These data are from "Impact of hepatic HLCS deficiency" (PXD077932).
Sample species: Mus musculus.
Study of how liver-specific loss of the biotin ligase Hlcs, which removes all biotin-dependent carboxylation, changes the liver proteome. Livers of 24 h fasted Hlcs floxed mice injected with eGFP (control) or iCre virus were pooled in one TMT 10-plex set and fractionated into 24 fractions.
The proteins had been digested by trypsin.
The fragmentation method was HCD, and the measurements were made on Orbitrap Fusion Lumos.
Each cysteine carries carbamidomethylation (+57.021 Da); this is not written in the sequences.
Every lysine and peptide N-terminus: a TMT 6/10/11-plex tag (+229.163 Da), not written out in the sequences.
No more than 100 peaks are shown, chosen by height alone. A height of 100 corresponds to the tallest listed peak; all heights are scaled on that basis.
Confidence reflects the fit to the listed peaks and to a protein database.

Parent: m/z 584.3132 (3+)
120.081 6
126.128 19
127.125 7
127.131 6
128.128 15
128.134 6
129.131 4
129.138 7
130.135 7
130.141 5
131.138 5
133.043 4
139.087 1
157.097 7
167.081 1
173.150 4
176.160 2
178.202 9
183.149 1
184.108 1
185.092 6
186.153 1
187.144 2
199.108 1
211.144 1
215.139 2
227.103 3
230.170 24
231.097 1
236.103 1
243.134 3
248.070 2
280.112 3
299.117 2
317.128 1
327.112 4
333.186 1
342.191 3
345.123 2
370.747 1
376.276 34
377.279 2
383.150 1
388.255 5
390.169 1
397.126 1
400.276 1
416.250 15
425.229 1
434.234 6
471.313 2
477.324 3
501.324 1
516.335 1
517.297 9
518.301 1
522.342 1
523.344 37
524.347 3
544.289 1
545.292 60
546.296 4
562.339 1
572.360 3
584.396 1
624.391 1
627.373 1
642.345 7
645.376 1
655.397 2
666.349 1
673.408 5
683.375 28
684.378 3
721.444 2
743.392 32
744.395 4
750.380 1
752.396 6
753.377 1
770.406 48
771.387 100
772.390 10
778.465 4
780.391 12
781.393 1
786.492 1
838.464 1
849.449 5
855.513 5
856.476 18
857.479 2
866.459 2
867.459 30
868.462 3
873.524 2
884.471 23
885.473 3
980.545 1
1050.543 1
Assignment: WEPELPSCFK
Reliability: 0.99
Next best: none
Modifications: only the fixed ones
Mass error: +0.7 ppm
Bonds covered: 9 of 9
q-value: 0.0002
Neutral mass: 1749.918 Da
Fragment assignments: 120.081 is imm. F; 126.128 is reporter ion; 127.125 is reporter ion; 127.131 is reporter ion; 128.128 is reporter ion; 128.134 is reporter ion; 129.131 is reporter ion; 129.138 is reporter ion; 130.135 is reporter ion; 130.141 is reporter ion; 131.138 is reporter ion; 133.043 is imm. C(cam); 157.097 is internal PS-CO; 167.081 is internal PS-H2O; 183.149 is internal LP-CO; 185.092 is internal PS; 199.108 is internal EP-CO; 211.144 is internal LP; 215.139 is internal EL-CO; 227.103 is internal EP; 230.170 is intact tag; 243.134 is internal EL; 248.070 is internal SC; 327.112 is internal PSC-H2O; 342.191 is y3^2+; 345.123 is internal PSC; 376.276 is y1; 377.279 is y1 isotope; 388.255 is a1; 416.250 is b1; 425.229 is y5-H2O^2+; 434.234 is y5^2+; 517.297 is a2; 518.301 is a2 isotope; 523.344 is y2; 524.347 is y2 isotope; 545.292 is b2; 546.296 is b2 isotope; 642.345 is b3; 666.349 is y3-NH3; 683.375 is y3; 684.378 is y3 isotope; 743.392 is a4; 744.395 is a4 isotope; 752.396 is y4-H2O; 753.377 is b4-H2O; 770.406 is y4; 771.387 is b4; 772.390 is b4 isotope; 849.449 is y5-H2O; 856.476 is a5; 857.479 is a5 isotope; 866.459 is b5-H2O; 867.459 is y5; 868.462 is y5 isotope; 884.471 is b5; 885.473 is b5 isotope; 980.545 is y6; 1050.543 is b7-H2O